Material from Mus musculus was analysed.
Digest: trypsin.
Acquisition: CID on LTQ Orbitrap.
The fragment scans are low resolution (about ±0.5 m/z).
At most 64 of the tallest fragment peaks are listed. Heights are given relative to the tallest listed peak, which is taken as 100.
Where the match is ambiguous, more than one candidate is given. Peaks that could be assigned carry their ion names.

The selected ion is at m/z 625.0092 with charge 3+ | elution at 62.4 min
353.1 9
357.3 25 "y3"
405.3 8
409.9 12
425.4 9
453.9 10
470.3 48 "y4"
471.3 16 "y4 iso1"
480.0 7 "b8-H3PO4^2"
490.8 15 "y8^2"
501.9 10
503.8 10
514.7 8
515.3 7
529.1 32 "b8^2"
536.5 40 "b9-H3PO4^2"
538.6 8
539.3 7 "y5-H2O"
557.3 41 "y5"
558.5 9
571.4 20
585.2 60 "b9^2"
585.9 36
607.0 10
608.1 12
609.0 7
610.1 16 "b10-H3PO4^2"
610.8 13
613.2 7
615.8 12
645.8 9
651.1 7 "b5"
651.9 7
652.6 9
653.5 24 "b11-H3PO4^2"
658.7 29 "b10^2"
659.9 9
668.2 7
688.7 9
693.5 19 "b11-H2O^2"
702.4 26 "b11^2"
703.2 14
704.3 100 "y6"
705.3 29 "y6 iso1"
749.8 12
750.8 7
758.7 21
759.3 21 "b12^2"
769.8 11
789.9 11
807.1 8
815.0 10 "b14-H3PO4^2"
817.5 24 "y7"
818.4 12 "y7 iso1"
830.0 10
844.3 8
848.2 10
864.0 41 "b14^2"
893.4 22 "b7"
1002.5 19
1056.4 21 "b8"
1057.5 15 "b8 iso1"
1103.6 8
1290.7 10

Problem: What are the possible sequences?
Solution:
  IKS[Phospho]LEEIYLFSLPIK - confident